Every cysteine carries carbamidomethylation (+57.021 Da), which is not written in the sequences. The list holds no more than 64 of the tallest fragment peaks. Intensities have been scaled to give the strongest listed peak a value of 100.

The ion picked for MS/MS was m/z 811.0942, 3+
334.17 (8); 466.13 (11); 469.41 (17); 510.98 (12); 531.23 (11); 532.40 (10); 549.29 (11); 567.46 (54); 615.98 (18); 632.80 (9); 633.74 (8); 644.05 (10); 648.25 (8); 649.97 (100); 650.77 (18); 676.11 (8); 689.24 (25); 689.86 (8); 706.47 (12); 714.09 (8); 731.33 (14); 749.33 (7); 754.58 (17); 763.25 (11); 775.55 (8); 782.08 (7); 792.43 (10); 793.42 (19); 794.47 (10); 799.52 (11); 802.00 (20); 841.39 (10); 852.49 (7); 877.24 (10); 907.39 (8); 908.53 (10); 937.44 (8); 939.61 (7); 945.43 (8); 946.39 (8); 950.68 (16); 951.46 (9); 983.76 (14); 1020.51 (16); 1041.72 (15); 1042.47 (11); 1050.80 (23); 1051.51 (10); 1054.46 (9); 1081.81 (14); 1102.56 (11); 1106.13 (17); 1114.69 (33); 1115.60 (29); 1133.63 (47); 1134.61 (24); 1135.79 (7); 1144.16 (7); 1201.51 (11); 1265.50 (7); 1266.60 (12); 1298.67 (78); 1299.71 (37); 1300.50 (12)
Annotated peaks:
y7: 792.43
y8: 907.39
y9: 1054.46
y10: 1201.51
y11: 1298.67
y11 2+: 649.97
y12 2+: 706.47
y18 2+: 983.76
y20 2+: 1081.81
b10: 1020.51
b10 2+: 510.98
b11: 1133.63
b11 2+: 567.46
b12 2+: 615.98
b13 2+: 689.86
b16 2+: 877.24
b17 2+: 950.68
b19 2+: 1050.80
b20 2+: 1114.69
b19-H2O 2+: 1041.72
b11 M+1: 1134.61
y11 M+1: 1299.71
Ranking: {"LRPVPSGPTDLPFFDLM[Oxidation]SIQGK": "99%"}
Mods: oxidation on M17; Precursor error: -0.4 ppm; Cleavages seen: 12 of 21; Order taken from the database: L1-R2, P3-V4, P5-D10, S18-I19, G21-K22

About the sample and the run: Sample organism: Ceratopteris richardii. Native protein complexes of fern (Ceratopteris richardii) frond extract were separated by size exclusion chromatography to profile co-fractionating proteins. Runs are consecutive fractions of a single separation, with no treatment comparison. Sample details: run type: fraction series; material: frond extract; extract: native extract, size exclusion chromatography. Enzyme: trypsin. Run on Orbitrap Fusion. MS2 resolution: low (0.5 m/z tolerance).